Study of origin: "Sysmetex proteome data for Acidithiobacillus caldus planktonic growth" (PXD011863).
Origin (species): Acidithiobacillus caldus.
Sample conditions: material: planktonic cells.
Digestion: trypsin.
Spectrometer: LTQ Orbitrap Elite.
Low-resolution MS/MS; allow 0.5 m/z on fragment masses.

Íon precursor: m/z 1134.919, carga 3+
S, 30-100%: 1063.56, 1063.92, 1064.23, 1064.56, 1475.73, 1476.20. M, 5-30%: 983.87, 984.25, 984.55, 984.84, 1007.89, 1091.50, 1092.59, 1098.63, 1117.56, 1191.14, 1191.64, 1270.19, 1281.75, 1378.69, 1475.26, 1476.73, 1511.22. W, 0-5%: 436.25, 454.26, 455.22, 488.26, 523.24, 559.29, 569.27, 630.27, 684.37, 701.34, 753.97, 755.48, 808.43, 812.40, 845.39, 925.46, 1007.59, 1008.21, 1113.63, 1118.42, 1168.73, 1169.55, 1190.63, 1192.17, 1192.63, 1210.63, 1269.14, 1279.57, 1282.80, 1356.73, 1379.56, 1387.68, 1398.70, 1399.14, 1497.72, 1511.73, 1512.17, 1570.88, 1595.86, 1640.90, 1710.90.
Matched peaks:
1168.73,y11
1281.75,y12
1378.69,y13
1191.14,y21^2+
1269.14,y23^2+
1475.73,y27^2+
984.25,y27^3+
1007.59,y28^3+
1063.92,y30^3+
454.26,b5
1091.50,y31-H2O^3+
455.22,b5 M+1
1169.55,y11 M+1
1282.80,y12 M+1
1379.56,y13 M+1
Best hit: ITPAAPGEEGVWPTFETIKPLPGMAPSPDQLR (probable)
Formula: C155H240N38O46S
Calculated mass: 3401.7330 Da
Intensity explained: 35%
Cleavages seen: 8 of 31
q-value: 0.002
Neutral mass: 3401.735 Da
Order not shown by the fragments: I1-T2, P3-A4, P6-E9, G10-V11, W12-K19, P22-R32